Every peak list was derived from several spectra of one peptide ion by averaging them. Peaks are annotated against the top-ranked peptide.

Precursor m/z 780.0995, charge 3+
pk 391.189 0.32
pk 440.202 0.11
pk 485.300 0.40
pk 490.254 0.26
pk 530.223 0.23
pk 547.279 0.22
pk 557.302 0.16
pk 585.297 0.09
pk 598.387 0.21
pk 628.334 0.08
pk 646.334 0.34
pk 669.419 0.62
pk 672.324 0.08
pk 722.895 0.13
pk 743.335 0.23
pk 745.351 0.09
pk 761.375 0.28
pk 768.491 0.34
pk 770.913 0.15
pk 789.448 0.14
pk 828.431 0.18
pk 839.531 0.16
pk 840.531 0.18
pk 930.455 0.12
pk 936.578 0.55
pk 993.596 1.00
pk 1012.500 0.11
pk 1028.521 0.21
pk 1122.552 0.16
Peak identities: {"485.30": "y(5)", "598.39": "y(6)", "669.42": "y(7)", "768.49": "y(8)", "839.53": "y(9)", "936.58": "y(10)", "993.60": "y(11)", "789.45": "y(17)^2+", "391.19": "b(4)", "490.25": "b(5)", "547.28": "b(6)", "646.33": "b(7)", "761.38": "b(8)", "1028.52": "b(11)", "628.33": "b(7)-H2O", "585.30": "int(PAVM(ox)GI)"}
Rank 1: TFAAVGVDPAVM(ox)GIGPAVAIPAAVK [secure, 99%]
PTMs: oxidation on M12
Share of listed intensity explained: 73%
Residues the ladder does not order: T1-A4, P9-V11, M12-I14, P21-K25

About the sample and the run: The sample was sourced from Zea mays. Method used for fragmentation: CID.